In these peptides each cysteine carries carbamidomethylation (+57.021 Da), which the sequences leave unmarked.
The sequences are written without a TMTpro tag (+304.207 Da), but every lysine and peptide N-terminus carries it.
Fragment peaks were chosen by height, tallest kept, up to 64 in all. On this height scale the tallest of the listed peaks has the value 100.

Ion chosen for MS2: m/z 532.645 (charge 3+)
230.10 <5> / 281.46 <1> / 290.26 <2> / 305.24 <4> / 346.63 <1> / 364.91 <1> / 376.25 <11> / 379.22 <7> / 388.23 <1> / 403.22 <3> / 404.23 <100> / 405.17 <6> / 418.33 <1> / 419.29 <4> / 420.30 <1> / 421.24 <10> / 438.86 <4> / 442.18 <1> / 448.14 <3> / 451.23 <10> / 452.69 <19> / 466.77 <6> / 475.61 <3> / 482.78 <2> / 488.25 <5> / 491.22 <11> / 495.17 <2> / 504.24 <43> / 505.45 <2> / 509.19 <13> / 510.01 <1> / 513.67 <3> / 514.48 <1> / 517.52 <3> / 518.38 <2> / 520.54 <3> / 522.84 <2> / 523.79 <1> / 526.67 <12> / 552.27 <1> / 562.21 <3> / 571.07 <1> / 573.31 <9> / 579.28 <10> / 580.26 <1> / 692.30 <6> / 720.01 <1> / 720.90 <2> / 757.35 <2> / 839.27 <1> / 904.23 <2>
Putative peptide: HEWFLQK
Reliability: very strong
Also possible: -
Formula: C64[13C]14H116N14[15N]4O17 | Intensity explained: 38% | Bond coverage: 4 of 6 | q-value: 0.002 | Protein: Supervillin (SVIL, O95425) | Neutral mass: 1594.913 Da | Residues whose order the peaks leave open: H1-W3
Interpreted peaks: 451.23 y1, 579.28 y2, 692.30 y3, 379.22 b3++, 452.69 b4++, 509.19 b5++, 573.31 b6++, 562.21 y2-NH3, 504.24 y5-H2O++, 526.67 p-H2O+++, 580.26 y2 13C

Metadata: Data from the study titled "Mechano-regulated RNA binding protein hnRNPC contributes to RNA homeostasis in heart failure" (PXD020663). Sample: Homo sapiens. The study asks how extracellular matrix remodelling in heart failure changes the RNA-binding protein hnRNPC, its localisation to the sarcomeric Z-disk, and alternative splicing. The proteomics part uses hnRNPC immunoprecipitation and TMT-labelled quantitative proteomics. Digestion: trypsin. For these measurements the instrument was Orbitrap Fusion Lumos and fragmentation was done by CID. Fragment m/z values are accurate only to about 0.5.